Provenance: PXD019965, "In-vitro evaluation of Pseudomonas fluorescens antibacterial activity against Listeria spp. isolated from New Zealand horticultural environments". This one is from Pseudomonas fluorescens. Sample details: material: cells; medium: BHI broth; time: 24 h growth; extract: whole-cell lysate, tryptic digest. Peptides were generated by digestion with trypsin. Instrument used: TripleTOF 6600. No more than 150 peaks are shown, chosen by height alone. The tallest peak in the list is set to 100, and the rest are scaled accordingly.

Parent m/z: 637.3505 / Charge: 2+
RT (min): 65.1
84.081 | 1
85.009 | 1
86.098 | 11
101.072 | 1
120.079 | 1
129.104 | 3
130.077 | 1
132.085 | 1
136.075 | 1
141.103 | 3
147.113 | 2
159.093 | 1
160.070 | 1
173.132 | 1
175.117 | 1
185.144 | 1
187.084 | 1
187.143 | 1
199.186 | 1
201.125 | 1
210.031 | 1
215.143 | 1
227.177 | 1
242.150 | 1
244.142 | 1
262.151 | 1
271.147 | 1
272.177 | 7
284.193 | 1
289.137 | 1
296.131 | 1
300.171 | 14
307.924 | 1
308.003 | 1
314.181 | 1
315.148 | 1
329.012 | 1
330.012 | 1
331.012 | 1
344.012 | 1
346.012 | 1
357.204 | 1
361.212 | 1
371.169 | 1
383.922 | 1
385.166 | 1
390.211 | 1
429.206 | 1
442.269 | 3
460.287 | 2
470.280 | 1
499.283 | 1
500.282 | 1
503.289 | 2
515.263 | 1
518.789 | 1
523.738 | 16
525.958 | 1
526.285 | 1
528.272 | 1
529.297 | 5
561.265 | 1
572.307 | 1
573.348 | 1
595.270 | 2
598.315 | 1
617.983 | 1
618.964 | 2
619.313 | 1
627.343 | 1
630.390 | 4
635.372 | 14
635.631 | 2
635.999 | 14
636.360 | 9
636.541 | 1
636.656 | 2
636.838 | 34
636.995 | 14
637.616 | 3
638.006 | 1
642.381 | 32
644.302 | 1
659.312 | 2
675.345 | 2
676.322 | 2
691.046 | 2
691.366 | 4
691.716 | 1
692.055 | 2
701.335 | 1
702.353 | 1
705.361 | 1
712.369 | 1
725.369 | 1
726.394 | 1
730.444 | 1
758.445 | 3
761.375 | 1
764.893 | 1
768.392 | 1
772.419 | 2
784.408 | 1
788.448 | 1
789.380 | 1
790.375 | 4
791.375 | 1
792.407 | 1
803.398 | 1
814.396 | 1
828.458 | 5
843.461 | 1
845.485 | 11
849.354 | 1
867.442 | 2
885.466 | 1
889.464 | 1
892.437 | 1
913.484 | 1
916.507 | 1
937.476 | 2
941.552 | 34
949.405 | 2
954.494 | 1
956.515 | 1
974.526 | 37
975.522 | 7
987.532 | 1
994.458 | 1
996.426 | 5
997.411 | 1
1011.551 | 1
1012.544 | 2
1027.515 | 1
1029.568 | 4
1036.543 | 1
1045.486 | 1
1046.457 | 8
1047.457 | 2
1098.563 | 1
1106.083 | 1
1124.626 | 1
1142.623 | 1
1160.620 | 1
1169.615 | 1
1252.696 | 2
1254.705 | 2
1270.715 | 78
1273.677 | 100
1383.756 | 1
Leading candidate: LWESQGLVVSR 98%
Modifications: none
Molecular formula: C57H92N16O17
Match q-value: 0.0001
Neutral mass: 1272.686 Da
Residues whose order the peaks leave open: none
Assignments:
Imm-L/I	86.098
Imm-Q	101.072
Imm-W	159.093
y1	175.117
y2-H2O	244.142
y2	262.151
a2	272.177
b2	300.171
y3	361.212
b3	429.206
y4-H2O	442.269
y4	460.287
y6	630.390
b5	644.302
b6	701.335
y7	758.445
b7	814.396
y8-NH3	828.458
y8	845.485
b8	913.484
y9-H2O	956.515
y9	974.526
y9 isotope	975.522
b9	1012.544
y10	1160.620